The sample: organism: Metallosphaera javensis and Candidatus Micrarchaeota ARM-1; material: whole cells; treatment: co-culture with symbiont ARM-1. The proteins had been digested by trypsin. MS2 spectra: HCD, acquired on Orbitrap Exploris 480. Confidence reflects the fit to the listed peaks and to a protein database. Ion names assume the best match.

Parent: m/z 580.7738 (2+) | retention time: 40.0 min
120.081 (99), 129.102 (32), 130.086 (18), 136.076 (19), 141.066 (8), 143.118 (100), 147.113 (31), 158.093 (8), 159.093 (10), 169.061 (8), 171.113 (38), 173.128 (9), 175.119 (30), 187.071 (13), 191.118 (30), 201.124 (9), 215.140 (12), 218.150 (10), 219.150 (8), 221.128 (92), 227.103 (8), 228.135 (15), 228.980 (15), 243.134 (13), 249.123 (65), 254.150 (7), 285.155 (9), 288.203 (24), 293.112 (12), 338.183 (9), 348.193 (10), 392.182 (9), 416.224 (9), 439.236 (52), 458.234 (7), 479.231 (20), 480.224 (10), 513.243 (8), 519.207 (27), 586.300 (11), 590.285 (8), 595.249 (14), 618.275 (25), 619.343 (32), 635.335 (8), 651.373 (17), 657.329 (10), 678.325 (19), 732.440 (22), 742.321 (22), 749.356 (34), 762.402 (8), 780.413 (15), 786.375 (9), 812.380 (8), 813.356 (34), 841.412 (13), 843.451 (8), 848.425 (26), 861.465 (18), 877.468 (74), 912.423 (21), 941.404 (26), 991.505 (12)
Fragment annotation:
F immonium: 120.081
y1-NH3+: 158.093
y1+: 175.119
a2+: 221.128
b2+: 249.123
b3+: 348.193
y4-CH4SO+: 416.224
y4+: 480.224
y5+: 595.249
y6-CH4SO+: 678.325
y6+: 742.321
y7-CH4SO+: 749.356
y7+: 813.356
y8-CH4SO+: 848.425
y8+: 912.423
Peptide call: TFVAFDAM[Oxidation]SR
Certainty: 99%
Formula: C51H77N13O16S
Explained intensity: 35%
Bonds covered: 6 of 9
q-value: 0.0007
Measured neutral mass: 1159.533 Da